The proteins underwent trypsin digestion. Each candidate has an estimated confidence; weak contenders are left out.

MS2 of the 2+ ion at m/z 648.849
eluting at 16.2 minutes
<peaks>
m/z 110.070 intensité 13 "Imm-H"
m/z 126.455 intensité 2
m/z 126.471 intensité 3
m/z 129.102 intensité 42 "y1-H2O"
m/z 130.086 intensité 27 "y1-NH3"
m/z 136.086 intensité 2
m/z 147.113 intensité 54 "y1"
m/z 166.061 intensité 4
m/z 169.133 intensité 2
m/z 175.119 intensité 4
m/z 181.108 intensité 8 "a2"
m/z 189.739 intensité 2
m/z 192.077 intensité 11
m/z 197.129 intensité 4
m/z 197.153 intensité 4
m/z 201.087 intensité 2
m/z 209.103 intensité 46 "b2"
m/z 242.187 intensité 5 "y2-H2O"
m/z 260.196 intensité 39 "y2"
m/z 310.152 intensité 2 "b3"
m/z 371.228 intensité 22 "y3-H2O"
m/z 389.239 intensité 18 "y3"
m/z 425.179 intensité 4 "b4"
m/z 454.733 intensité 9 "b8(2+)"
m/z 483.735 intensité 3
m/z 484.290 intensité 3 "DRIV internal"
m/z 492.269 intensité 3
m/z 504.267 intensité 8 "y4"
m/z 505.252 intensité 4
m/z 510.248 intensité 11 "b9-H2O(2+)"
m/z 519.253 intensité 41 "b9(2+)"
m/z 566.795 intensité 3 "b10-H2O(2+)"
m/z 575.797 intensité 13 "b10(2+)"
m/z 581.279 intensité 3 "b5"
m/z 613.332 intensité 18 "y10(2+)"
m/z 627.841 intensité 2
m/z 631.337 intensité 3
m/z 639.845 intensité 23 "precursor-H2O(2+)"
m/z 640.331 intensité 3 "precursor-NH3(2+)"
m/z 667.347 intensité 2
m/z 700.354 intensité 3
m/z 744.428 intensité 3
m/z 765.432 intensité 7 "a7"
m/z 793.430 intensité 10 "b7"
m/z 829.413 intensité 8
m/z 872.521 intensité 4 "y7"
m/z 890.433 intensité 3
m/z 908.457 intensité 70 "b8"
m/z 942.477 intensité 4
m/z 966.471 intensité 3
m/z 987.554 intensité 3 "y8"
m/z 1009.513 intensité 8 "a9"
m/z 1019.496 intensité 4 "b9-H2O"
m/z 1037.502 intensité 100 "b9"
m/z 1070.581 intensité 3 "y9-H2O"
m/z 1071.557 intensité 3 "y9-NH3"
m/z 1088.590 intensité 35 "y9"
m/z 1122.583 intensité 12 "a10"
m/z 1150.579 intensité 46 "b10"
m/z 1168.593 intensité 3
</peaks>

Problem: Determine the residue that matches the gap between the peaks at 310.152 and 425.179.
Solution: The spacing comes out at 115.027. That corresponds to aspartate (D), residue mass 115.027.

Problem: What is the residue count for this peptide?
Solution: 11 amino acid residues.

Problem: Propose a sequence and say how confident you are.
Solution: AHTDRIVDELK 0.99

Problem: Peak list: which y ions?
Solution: y1, y2, y3, y4, y7, y8, y9 and y10.

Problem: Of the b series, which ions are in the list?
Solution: b2, b3, b4, b5, b7, b8, b9 and b10.

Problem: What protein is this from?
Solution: DNA ligase (SMACR_00082, A0A8S8ZKB7), residues 455 to 465.

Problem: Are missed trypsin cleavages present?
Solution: Yes, 1: after R5.